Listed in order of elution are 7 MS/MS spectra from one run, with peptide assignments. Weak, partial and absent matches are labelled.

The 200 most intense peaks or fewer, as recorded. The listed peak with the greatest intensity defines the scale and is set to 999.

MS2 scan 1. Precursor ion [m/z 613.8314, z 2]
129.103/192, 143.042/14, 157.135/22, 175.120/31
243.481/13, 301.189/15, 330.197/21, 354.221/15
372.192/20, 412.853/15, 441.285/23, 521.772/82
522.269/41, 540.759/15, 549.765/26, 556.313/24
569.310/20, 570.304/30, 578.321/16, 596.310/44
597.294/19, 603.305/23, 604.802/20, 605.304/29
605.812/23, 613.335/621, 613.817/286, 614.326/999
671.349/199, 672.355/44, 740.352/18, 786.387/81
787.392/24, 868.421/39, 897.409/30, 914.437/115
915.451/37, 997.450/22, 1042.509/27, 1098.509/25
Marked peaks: a2 157.135; y1 175.120; internal KQD 372.192; b4 441.285; y9(2+) 521.772; y9(2+) isotope 522.269; b5 556.313; y10-H2O(2+) 569.310; y10(2+) 578.321; y6 671.349; y6 isotope 672.355; y7 786.387; y7 isotope 787.392; y8-NH3 897.409; y8 914.437
Suggested sequence: ALKQDPAQAER (confidence 99%)
Chemical formula: C51H87N17O18; Source protein: Mycofactocin maturase MftC (DEACI_2419, A0A8S0WYZ7); Organism: Acididesulfobacillus acetoxydans

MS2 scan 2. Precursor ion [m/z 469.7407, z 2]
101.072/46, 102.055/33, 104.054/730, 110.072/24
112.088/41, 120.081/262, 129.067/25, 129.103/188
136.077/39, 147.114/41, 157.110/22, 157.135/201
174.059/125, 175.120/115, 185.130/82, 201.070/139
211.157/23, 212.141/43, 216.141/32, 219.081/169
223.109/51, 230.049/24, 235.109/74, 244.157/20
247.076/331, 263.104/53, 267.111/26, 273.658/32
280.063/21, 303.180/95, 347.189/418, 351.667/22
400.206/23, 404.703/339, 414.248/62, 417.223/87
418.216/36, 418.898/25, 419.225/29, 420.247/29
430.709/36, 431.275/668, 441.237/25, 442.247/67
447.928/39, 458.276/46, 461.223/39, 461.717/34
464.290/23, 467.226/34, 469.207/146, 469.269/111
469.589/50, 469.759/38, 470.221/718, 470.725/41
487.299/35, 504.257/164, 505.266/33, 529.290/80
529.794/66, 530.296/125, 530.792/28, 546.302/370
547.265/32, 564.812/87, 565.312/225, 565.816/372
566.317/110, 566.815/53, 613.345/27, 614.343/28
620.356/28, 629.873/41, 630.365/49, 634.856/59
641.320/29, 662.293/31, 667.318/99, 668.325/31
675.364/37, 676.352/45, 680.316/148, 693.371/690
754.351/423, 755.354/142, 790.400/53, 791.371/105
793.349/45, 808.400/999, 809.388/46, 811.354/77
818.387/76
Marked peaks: Q immonium 101.072; R-NH3 immonium 112.088; Y immonium 136.077; y1-H2O 157.110; a2 157.135; y1 175.120; b2 185.130; y2 303.180; y4 417.223; precursor-NH3(2+) 461.223; y5 504.257; y6 667.318; y6 isotope 668.325; y7 754.351; y7 isotope 755.354
Suggested sequence: ALSYSGGQR (confidence 90%)
Chemical formula: C39H63N13O14; Source protein: ABC transporter (DEACI_1023, A0A8S0X3U3); Organism: Acididesulfobacillus acetoxydans
Further peaks fit a co-eluting peptide: MDFDQRK/2 at m/z 470.22, with y1 147.114; b2 247.076; y3 431.275; y4 546.302; y5 693.371; y6 808.400

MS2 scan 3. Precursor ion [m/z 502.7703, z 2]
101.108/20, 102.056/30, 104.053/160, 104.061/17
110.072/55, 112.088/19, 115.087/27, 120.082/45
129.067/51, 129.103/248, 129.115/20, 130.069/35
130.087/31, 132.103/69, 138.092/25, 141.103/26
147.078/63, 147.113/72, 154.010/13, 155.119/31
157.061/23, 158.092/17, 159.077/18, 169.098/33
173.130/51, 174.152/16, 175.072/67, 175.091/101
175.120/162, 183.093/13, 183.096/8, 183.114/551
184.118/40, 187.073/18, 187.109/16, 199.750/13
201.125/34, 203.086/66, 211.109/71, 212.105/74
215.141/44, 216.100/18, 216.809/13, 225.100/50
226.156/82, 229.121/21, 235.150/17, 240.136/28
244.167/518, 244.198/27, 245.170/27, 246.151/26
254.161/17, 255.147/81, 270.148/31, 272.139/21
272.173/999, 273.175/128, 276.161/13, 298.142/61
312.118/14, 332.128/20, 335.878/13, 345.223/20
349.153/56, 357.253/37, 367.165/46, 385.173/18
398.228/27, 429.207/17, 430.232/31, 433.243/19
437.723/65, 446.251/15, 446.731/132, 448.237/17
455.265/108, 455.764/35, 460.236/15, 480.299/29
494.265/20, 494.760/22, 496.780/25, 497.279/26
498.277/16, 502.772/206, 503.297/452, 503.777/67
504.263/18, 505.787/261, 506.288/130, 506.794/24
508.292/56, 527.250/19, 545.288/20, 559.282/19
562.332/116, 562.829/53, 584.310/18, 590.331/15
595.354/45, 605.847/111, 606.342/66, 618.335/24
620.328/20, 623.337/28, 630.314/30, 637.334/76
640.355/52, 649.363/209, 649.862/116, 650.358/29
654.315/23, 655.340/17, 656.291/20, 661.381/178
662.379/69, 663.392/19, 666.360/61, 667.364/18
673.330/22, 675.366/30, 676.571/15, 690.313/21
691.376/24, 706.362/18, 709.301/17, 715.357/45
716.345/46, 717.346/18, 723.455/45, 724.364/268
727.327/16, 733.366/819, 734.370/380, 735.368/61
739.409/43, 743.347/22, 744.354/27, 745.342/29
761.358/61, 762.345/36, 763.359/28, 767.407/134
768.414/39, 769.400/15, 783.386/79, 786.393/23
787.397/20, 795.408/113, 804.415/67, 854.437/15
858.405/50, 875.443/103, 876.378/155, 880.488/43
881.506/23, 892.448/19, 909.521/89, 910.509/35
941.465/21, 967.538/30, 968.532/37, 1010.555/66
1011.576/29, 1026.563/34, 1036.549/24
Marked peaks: R-NH3 immonium 112.088; F immonium 120.082; R immonium 129.115; y1-NH3 158.092; y1 175.120; b2 216.100; y2-H2O 254.161; y2-NH3 255.147; y2 272.173; y2 isotope 273.175; b3-NH3 298.142; y7-NH3(2+) 430.232; b5 618.335; y5-NH3 673.330; b6-H2O 715.357; b6-NH3 716.345; b6-NH3 isotope 717.346; b6 733.366; b6 isotope 734.370; b6 2nd isotope 735.368
Suggested sequence: QSVFRDPR (confidence 75%)
Further peaks fit a co-eluting peptide: MAEKTEANL/2 at m/z 503.75, with y1 132.103; b2 203.086; b3 332.128; y6 675.366; b6 690.313; y7 804.415; y8 875.443

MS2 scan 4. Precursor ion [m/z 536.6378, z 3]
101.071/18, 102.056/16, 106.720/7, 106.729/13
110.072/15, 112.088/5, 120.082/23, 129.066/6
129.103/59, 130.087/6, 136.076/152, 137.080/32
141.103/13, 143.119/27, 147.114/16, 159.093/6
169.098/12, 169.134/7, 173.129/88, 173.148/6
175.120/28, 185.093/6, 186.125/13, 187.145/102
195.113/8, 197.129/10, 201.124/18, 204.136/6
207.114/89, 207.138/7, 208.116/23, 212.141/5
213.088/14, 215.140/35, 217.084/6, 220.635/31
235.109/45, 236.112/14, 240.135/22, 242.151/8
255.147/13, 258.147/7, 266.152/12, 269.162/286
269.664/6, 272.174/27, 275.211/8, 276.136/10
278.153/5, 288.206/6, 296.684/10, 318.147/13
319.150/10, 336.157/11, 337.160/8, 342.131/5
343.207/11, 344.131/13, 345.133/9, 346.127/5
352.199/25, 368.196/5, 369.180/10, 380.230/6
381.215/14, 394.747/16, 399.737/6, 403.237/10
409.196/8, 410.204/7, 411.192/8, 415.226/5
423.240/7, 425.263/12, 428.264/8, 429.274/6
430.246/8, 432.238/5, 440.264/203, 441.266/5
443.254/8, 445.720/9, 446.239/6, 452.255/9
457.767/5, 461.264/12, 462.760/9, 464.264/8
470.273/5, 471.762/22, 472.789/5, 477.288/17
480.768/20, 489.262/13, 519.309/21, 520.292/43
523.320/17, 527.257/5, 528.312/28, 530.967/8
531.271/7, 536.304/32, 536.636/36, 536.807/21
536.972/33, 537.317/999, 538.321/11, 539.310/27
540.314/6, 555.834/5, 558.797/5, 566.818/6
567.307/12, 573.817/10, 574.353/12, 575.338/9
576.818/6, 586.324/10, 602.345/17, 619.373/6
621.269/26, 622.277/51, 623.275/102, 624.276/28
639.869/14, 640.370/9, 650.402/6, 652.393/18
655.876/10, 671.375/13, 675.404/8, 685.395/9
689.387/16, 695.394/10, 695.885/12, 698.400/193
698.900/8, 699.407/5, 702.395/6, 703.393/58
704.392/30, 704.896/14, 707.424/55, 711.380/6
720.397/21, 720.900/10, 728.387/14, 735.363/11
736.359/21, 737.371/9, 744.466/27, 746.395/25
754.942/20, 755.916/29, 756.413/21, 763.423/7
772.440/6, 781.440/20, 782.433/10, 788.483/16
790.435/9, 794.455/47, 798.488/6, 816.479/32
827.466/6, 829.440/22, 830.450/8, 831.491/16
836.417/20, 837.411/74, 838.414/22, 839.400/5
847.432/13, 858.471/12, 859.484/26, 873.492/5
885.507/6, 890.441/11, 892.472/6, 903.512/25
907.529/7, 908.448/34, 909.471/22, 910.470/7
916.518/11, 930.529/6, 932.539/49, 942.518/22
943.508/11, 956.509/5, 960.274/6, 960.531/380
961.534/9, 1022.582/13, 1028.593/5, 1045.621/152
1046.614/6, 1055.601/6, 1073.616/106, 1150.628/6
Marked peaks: Q immonium 101.071; E immonium 102.056; H immonium 110.072; R-NH3 immonium 112.088; a2 173.129; y1 175.120; b2 201.124; y2 288.206; y3 425.263; y7-H2O(2+) 446.239; precursor-NH3(3+) 530.967; precursor(3+) 536.636; precursor(3+) isotope 536.972; y4 539.310; y4 isotope 540.314; y9-H2O(2+) 566.818; y9-NH3(2+) 567.307; b5 586.324; y10(2+) 639.869; y10(2+) isotope 640.370; y5 652.393; y11-H2O(2+) 695.394; y11-NH3(2+) 695.885; y6-H2O 763.423; y6 781.440; b7 827.466; y7-NH3 892.472; b8 956.509; y8 1022.582; y9 1150.628
Suggested sequence: SIEKQLQELNHLR (confidence 90%)
Chemical formula: C69H118N22O22; Source protein: Acetyl-CoA carboxylase (DEACI_2480, A0A8S0WZ59); Organism: Acididesulfobacillus acetoxydans
Further peaks fit a co-eluting peptide: TLGRFQLSGIPPAPR/3 at m/z 537.31, with b2 215.140; y2 272.174; b4 428.264; y4 440.264; y5 537.317; b5 575.338; y6 650.402; b6 703.393; y7 707.424; y8 794.455; b7 816.479; b8 903.512; b9 960.531; b10 1073.616

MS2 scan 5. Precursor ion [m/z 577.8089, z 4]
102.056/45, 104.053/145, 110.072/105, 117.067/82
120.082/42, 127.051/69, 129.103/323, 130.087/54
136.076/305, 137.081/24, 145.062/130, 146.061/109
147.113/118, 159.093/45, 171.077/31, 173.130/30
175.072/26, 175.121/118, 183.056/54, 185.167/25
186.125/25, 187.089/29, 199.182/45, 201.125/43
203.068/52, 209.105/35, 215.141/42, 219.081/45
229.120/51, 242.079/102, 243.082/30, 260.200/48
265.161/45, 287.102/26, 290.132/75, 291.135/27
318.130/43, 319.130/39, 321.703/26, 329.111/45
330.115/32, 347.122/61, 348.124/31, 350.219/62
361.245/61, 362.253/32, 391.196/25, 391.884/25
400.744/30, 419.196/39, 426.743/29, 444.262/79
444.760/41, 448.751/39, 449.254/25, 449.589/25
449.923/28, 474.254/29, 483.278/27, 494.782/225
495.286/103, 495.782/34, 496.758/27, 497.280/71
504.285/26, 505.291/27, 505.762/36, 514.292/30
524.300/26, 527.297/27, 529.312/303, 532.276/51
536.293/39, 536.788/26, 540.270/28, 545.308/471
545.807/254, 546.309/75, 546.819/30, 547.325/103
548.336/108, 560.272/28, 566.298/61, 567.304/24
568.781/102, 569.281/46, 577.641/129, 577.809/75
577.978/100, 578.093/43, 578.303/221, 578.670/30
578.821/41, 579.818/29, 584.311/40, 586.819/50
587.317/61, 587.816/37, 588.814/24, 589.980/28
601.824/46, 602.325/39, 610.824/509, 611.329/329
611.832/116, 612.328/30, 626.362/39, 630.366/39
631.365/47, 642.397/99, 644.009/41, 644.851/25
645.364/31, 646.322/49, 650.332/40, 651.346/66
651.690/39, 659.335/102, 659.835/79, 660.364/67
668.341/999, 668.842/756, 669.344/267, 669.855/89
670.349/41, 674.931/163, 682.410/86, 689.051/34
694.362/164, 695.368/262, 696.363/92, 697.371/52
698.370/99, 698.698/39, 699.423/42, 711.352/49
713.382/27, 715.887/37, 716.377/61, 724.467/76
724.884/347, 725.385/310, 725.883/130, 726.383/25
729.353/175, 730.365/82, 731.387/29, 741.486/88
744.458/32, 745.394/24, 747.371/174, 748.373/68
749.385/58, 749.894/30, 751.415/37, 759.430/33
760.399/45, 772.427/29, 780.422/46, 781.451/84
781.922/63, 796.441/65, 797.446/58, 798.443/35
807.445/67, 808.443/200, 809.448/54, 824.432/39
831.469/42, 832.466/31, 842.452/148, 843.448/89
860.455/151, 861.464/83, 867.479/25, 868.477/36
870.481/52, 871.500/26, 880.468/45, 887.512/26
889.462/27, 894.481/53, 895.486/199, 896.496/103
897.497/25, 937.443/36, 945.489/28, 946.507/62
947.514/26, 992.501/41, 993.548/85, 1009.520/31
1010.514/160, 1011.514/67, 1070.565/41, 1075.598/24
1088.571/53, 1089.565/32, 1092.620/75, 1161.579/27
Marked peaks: a1 102.056; M immonium 104.053; Y immonium 136.076; Y immonium isotope 137.081; internal SL-CO 173.130; y1 175.121; internal SL 201.125; internal ID 229.120; internal DMT-H2O 330.115; internal DMT 348.124; y6(2+) 350.219; y7(2+) 400.744; internal PGTY 419.196; y8(2+) 444.262; y8(2+) isotope 444.760; y9(2+) 494.782; y9(2+) isotope 495.286; internal PGTYL 532.276; y10-H2O(2+) 536.293; y10-NH3(2+) 536.788; y10(2+) 545.308; y10(2+) isotope 545.807; y10(2+) 2nd isotope 546.309; b6-H2O 566.298; b6-H2O isotope 567.304; precursor(4+) 577.809; b6 584.311; y11-H2O(2+) 601.824; y11-H2O(2+) isotope 602.325; y11(2+) 610.824; y11(2+) isotope 611.329; y11(2+) 2nd isotope 611.832; y11(2+) 3rd isotope 612.328; internal PGTYLI 645.364; y12-H2O(2+) 659.335; y12-H2O(2+) isotope 659.835; y12(2+) 668.341; y12(2+) isotope 668.842; y12(2+) 2nd isotope 669.344; y6-NH3 682.410; y6 699.423; b13(2+) 711.352; y13-H2O(2+) 715.887; y13-NH3(2+) 716.377; y13(2+) 724.884; y13(2+) isotope 725.385; y13(2+) 2nd isotope 725.883; y13(2+) 3rd isotope 726.383; b7-H2O 729.353; b7 747.371; b7 isotope 748.373; y14-H2O(2+) 772.427; a8 832.466; b8-H2O 842.452; b8-H2O isotope 843.448; b8 860.455; b8 isotope 861.464; y8-NH3 870.481; y8 887.512; b10-H2O 1070.565; b10 1088.571; b10 isotope 1089.565
Suggested sequence: EAKPGTYLIDMTTSTPSLARR (confidence 99%)
Chemical formula: C99H166N28O33S; Source protein: 2-hydroxy-3-oxopropionate reductase (DEACI_1128, A0A8S0Y2A9); Organism: Acididesulfobacillus acetoxydans
Further peaks fit a co-eluting peptide: GSDSIM(+15.99)WTLK/2 at m/z 577.28, with b2 145.062; y1 147.113; y2 260.200; b4 347.122; y3 361.245; y4 547.325; y5 694.362; y6 807.445; y7 894.481

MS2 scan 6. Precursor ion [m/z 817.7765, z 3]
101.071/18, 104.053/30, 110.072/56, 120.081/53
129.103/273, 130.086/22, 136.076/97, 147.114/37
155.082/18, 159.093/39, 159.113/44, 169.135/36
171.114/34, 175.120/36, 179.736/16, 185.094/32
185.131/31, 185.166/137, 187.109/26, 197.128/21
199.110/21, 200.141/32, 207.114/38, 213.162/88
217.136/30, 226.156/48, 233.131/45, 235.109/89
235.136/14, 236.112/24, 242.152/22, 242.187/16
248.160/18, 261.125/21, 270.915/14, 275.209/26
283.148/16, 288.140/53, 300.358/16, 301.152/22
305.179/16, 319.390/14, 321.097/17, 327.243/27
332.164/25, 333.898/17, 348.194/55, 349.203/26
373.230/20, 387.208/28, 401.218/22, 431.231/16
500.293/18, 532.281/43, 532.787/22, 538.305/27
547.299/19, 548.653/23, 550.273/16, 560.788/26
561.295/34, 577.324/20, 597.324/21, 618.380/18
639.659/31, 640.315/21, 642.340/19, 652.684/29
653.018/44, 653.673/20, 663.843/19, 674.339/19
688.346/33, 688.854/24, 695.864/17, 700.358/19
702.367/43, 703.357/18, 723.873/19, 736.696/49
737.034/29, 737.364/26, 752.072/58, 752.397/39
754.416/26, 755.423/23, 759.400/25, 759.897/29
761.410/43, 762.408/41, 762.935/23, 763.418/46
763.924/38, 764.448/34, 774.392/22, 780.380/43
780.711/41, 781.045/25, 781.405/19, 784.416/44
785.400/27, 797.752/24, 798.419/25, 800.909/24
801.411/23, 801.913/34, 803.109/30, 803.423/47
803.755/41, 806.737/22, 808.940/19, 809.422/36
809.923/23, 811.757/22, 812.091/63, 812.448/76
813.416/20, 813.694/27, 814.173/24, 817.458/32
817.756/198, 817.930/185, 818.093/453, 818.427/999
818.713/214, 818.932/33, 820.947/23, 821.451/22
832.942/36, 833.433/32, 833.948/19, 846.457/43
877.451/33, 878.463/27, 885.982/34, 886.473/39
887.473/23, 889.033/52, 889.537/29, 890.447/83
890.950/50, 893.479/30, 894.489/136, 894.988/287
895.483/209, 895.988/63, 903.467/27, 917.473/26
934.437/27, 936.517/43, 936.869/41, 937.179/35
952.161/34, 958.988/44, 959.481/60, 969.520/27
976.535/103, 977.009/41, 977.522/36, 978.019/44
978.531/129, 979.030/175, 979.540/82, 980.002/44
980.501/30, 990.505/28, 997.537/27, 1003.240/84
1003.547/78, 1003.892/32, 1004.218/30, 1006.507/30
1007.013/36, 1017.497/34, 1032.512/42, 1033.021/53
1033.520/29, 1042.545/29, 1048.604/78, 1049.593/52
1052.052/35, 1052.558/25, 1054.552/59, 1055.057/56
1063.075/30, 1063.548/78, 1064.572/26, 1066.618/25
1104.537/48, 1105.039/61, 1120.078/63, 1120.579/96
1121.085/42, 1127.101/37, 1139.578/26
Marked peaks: H immonium 110.072; F immonium 120.081; y1-H2O 129.103; y1-NH3 130.086; y1 147.114; W immonium 159.093; a2 171.114; b2 199.110; y2 275.209; b9(2+) 532.281; b9(2+) isotope 532.787; b10(2+) 560.788; y5 618.380; b12(2+) 702.367; y13-H2O(2+) 754.416; y13(2+) 763.418; y13(2+) isotope 763.924; b14-H2O(2+) 785.400; precursor-H2O(3+) 811.757; precursor-NH3(3+) 812.091; b16(2+) 917.473; b17-H2O(2+) 958.988; b17-NH3(2+) 959.481; y17(2+) 1006.507; y17(2+) isotope 1007.013; b18(2+) 1032.512; b18(2+) isotope 1033.021; b18(2+) 2nd isotope 1033.520; y9 1048.604; y18-NH3(2+) 1054.552; y18-NH3(2+) isotope 1055.057; y18(2+) 1063.075; b9 1063.548; b10 1120.579; y19(2+) 1127.101
Suggested sequence: TPKLDELEHGPWPSFVTEIKK (confidence 90%)
Chemical formula: C114H175N27O33; Source protein: Sulfite reductase (NADPH) (DEACI_0668, A0A8S0W6P1); Organism: Acididesulfobacillus acetoxydans

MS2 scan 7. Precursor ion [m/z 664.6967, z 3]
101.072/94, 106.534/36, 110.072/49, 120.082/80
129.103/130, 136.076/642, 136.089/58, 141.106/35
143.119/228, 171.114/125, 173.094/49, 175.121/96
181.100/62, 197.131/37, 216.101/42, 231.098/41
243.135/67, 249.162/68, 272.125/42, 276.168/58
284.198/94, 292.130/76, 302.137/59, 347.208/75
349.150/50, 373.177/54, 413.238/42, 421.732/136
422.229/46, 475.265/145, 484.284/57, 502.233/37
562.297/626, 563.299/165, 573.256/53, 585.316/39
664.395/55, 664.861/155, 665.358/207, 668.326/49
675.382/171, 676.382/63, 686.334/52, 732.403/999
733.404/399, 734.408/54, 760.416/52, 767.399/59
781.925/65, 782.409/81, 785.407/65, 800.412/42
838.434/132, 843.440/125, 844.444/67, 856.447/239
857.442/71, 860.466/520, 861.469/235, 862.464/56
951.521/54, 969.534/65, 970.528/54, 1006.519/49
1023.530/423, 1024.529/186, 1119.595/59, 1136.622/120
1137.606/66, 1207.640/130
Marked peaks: Q immonium 101.072; Y immonium 136.076; a2 143.119; b2 171.114; internal AT 173.094; y1 175.121; internal SQ 216.101; internal TE 231.098; internal LE 243.135; internal EAA 272.125; y2 276.168; b3 284.198; internal YQ 292.130; internal EAT 302.137; y3 347.208; internal YQG 349.150; internal ATEA 373.177; b4 413.238; y8-H2O(2+) 421.732; y8-H2O(2+) isotope 422.229; y4 475.265; b5 484.284; y5 562.297; y5 isotope 563.299; b6 585.316; y6 675.382; y6 isotope 676.382; y7 732.403; y7 isotope 733.404; y7 2nd isotope 734.408; b8-H2O 767.399; b8 785.407; b9-H2O 838.434; y8-NH3 843.440; y8-NH3 isotope 844.444; b9 856.447; y8 860.466; y8 isotope 861.469; b10-H2O 951.521; b10 969.534; y9-NH3 1006.519; y9 1023.530; y9 isotope 1024.529; y10-NH3 1119.595; y10 1136.622; y11 1207.640
Suggested sequence: GLLEATEAALYQGISQATR (confidence 90%)
Chemical formula: C86H142N24O30; Source protein: Methionine aminopeptidase (map, A0A8S0VVW3); Organism: Acididesulfobacillus acetoxydans

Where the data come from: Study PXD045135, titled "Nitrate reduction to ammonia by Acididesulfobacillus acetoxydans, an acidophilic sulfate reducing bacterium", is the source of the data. The sample was sourced from Acididesulfobacillus acetoxydans. Sample details: strain: DSM 29876; material: cells; medium: anoxic basal medium with glycerol and yeast extract; time: mid-exponential phase; treatment: sulfate as electron acceptor (20 mM sulfate). The protease used was trypsin. Acquired on Orbitrap Exploris 480 with HCD.